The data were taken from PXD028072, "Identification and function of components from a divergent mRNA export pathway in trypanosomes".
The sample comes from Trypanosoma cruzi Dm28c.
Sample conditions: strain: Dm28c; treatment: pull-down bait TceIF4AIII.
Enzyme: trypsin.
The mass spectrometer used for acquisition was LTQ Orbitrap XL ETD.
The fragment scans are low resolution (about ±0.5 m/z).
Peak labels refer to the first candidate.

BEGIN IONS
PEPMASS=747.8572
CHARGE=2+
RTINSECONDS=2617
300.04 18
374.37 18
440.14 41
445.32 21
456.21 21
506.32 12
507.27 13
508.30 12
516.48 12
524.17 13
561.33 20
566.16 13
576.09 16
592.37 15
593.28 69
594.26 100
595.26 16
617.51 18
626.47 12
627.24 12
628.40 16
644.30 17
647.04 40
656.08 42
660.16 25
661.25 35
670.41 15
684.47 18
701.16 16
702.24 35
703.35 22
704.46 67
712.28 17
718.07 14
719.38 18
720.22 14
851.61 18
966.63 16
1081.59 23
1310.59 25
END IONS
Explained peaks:
374.37,y3 +NLK
445.32,y4 +A
516.48,y5 +A
617.51,y6 +T
704.46,y7 +S
851.61,y8 +F
966.63,y9 +D
1081.59,y10 +D
1310.59,y12 +ND
656.08,y12(2+)
644.30,b6
647.04,y12-18(2+)
Peptide call: ALNDDDFSTAANLK [confident, 99%]
Mods: none
Calculated mass: 1493.6998 Da
Explained intensity: 33%
Bonds covered: 9 of 13
Precursor neutral mass: 1493.700 Da
Residues the ladder does not order: A1-L2, N3-D4, N12-K14